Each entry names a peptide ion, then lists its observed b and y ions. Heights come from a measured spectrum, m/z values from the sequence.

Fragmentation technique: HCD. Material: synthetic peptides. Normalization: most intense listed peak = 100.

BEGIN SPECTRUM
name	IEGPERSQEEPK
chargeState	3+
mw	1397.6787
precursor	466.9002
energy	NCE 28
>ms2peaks
147.113 ; intensité 1 "y1+"
243.134 ; intensité 12 "b2+"
244.166 ; intensité 15 "y2+"
300.155 ; intensité 1 "b3+"
373.208 ; intensité 1 "y3+"
437.225 ; intensité 1 "y7++"
449.225 ; intensité 1 "b8++"
501.746 ; intensité 1 "y8++"
502.251 ; intensité 1 "y4+"
513.746 ; intensité 1 "b9++"
550.273 ; intensité 6 "y9++"
578.783 ; intensité 100 "y10++"
630.309 ; intensité 1 "y5+"
643.305 ; intensité 57 "y11++"
717.341 ; intensité 1 "y6+"
873.442 ; intensité 1 "y7+"
1026.485 ; intensité 1 "b9+"
END SPECTRUM

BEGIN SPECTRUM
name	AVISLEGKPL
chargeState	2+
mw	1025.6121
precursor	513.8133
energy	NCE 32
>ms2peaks
132.102 ; intensité 1 "y1+"
171.113 ; intensité 100 "b2+"
229.155 ; intensité 88 "y2+"
272.160 ; intensité 2 "y5++"
284.197 ; intensité 21 "b3+"
328.703 ; intensité 6 "y6++"
357.250 ; intensité 10 "y3+"
371.229 ; intensité 16 "b4+"
372.219 ; intensité 4 "y7++"
414.271 ; intensité 35 "y4+"
428.761 ; intensité 5 "y8++"
484.313 ; intensité 2 "b5+"
543.314 ; intensité 39 "y5+"
613.356 ; intensité 3 "b6+"
656.398 ; intensité 38 "y6+"
743.430 ; intensité 92 "y7+"
856.514 ; intensité 35 "y8+"
END SPECTRUM

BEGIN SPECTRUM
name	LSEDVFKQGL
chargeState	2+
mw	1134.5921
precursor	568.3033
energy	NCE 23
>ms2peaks
132.102 ; intensité 10 "y1+"
189.123 ; intensité 26 "y2+"
201.123 ; intensité 57 "b2+"
317.182 ; intensité 16 "y3+"
330.166 ; intensité 8 "b3+"
346.211 ; intensité 1 "y6++"
445.193 ; intensité 30 "b4+"
445.277 ; intensité 44 "y4+"
468.245 ; intensité 16 "y8++"
474.245 ; intensité 4 "b8++"
502.756 ; intensité 11 "b9++"
511.761 ; intensité 14 "y9++"
544.261 ; intensité 32 "b5+"
592.345 ; intensité 100 "y5+"
806.441 ; intensité 41 "y7+"
819.425 ; intensité 6 "b7+"
935.483 ; intensité 49 "y8+"
947.483 ; intensité 15 "b8+"
1004.505 ; intensité 10 "b9+"
1022.515 ; intensité 37 "y9+"
END SPECTRUM

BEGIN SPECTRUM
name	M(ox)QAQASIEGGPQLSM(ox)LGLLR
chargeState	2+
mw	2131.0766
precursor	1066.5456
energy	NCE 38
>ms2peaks
175.119 ; intensité 39 "y1+"
276.101 ; intensité 100 "b2+"
288.203 ; intensité 12 "y2+"
347.138 ; intensité 88 "b3+"
401.287 ; intensité 4 "y3+"
458.309 ; intensité 25 "y4+"
475.197 ; intensité 20 "b4+"
546.234 ; intensité 14 "b5+"
571.393 ; intensité 17 "y5+"
633.266 ; intensité 2 "b6+"
718.428 ; intensité 4 "y6+"
805.460 ; intensité 12 "y7+"
918.544 ; intensité 5 "y8+"
1143.655 ; intensité 8 "y10+"
1200.677 ; intensité 6 "y11+"
1257.698 ; intensité 12 "y12+"
1386.741 ; intensité 10 "y13+"
1499.825 ; intensité 2 "y14+"
1586.857 ; intensité 3 "y15+"
END SPECTRUM

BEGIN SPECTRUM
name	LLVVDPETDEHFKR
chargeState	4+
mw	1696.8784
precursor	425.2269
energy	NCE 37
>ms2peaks
175.119 ; intensité 57 "y1+"
225.645 ; intensité 1 "y3++"
227.175 ; intensité 100 "b2+"
294.174 ; intensité 34 "y4++"
303.214 ; intensité 24 "y2+"
326.244 ; intensité 38 "b3+"
358.696 ; intensité 19 "y5++"
386.856 ; intensité 6 "y9+++"
416.209 ; intensité 20 "y6++"
425.312 ; intensité 4 "b4+"
450.282 ; intensité 64 "y3+"
458.221 ; intensité 5 "y11+++"
466.733 ; intensité 40 "y7++"
531.254 ; intensité 10 "y8++"
540.339 ; intensité 6 "b5+"
579.781 ; intensité 19 "y9++"
587.341 ; intensité 46 "y4+"
637.294 ; intensité 1 "y10++"
637.392 ; intensité 1 "b6+"
716.384 ; intensité 26 "y5+"
831.411 ; intensité 16 "y6+"
932.458 ; intensité 19 "y7+"
1061.501 ; intensité 10 "y8+"
1158.554 ; intensité 2 "y9+"
END SPECTRUM

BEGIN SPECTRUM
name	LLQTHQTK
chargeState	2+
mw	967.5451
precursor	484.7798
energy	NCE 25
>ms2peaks
147.113 ; intensité 2 "y1+"
227.175 ; intensité 33 "b2+"
428.238 ; intensité 2 "y7++"
742.384 ; intensité 100 "y6+"
822.447 ; intensité 6 "b7+"
855.468 ; intensité 19 "y7+"
END SPECTRUM

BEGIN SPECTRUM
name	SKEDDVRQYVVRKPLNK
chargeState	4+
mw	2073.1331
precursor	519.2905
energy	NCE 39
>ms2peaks
147.113 ; intensité 80 "y1+"
216.134 ; intensité 71 "b2+"
236.150 ; intensité 2 "y4++"
261.156 ; intensité 57 "y2+"
345.177 ; intensité 29 "b3+"
374.240 ; intensité 5 "y3+"
460.204 ; intensité 11 "b4+"
471.293 ; intensité 18 "y4+"
477.316 ; intensité 2 "y8++"
479.733 ; intensité 4 "b8++"
500.644 ; intensité 100 "y12+++"
538.986 ; intensité 11 "y13+++"
558.848 ; intensité 5 "y9++"
575.231 ; intensité 35 "b5+"
577.328 ; intensité 15 "y14+++"
620.343 ; intensité 73 "y15+++"
622.877 ; intensité 3 "y10++"
663.041 ; intensité 4 "y16+++"
750.462 ; intensité 12 "y12++"
802.431 ; intensité 4 "b13++"
807.976 ; intensité 4 "y13++"
854.557 ; intensité 8 "y7+"
865.489 ; intensité 10 "y14++"
930.010 ; intensité 4 "y15++"
953.625 ; intensité 3 "y8+"
1116.689 ; intensité 3 "y9+"
END SPECTRUM